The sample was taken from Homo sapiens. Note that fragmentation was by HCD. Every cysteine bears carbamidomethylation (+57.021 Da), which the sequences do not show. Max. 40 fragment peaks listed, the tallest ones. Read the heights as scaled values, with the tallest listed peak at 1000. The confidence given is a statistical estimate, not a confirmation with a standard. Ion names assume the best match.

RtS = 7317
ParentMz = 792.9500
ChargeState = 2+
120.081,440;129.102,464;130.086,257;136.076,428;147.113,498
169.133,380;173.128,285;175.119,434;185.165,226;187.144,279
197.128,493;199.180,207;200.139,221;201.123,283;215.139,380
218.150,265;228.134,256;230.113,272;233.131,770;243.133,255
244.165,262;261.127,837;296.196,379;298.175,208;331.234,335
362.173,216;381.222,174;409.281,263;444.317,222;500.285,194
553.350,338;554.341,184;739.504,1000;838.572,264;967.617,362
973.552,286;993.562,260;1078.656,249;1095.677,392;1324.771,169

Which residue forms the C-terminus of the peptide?
It is lysine (K).

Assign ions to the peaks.
y1 +K	147.113
y2 +A	218.150
y3 +L	331.234
y4 +I	444.317
y7 +PVV	739.504
y8 +V	838.572
y9 +E	967.617
y10 +Q	1095.677
y12 +TQ	1324.771
b2 +M[+15.9949]L	261.127
b3 +T	362.173
y1-H2O	129.102
y1-NH3	130.086
y2-H2O	200.139
y2-NH3	201.123
y10-NH3	1078.656
b2-CH4SO	197.128
b3-CH4SO	298.175
a2	233.131
int LT-CO	187.144
int LT	215.139
int TQ	230.113
int VPV	296.196
int PVVI	409.281

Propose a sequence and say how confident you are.
  M[+15.9949]LTQQEVPVVILAK	near certain

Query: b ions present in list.
b2 and b3.

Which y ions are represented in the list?
y1, y2, y3, y4, y7, y8, y9, y10 and y12.